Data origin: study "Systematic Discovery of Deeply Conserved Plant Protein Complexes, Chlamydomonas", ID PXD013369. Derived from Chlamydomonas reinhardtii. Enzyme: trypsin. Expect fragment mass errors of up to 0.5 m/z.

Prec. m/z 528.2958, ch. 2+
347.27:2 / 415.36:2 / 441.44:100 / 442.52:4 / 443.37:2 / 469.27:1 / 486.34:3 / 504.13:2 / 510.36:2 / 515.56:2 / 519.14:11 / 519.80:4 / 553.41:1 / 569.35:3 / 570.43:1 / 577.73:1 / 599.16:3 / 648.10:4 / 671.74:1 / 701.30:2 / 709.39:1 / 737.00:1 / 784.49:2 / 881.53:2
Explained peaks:
347.27	y3
441.44	y8++
519.14	parent-H2O++
709.39	b7
784.49	y7
Assignment: SSPPQLVTAR - fairly confident, 90%
Formula: C45H78N14O15; Calculated mass: 1054.5771 Da; Precursor mass error: -0.1 ppm; Share of listed intensity explained: 73%; Bond coverage: 3 of 9; Species: Chlamydomonas reinhardtii; Neutral mass: 1054.577 Da; Order taken from the database: P4-V7, T8-R10